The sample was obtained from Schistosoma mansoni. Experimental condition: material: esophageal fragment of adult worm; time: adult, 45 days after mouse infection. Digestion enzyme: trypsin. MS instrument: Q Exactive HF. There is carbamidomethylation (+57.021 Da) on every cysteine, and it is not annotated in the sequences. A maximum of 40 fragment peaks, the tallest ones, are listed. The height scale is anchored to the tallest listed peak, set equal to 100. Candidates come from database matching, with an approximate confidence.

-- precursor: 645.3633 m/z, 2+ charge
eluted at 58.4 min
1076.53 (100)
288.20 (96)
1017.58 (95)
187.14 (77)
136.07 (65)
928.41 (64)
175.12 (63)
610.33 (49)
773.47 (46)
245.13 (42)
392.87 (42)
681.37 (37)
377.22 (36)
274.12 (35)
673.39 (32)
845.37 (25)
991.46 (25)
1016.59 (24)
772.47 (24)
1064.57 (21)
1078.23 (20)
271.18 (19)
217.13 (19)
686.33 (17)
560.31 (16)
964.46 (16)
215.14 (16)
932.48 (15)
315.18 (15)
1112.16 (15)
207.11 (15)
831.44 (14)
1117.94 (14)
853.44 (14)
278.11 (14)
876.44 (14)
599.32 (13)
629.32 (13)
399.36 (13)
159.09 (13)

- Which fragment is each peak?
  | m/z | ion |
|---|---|
| 175.12 | y1 +R |
| 288.20 | y2 +L |
| 560.31 | y5 +SGQ |
| 673.39 | y6 +L |
| 772.47 | y7 +V |
| 1016.59 | y9 +PF |
| 271.18 | y2-NH3 |
| 599.32 | b6-H2O |

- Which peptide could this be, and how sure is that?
  SSVPFVLSGQLR [99%]

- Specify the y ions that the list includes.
  y1, y2, y5, y6, y7 and y9.

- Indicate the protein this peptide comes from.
  Sortilin (A0A3Q0KU73), residues 162 to 173.

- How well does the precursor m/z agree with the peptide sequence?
  The m/z calculates to 645.3642, so the error is -1.5 ppm.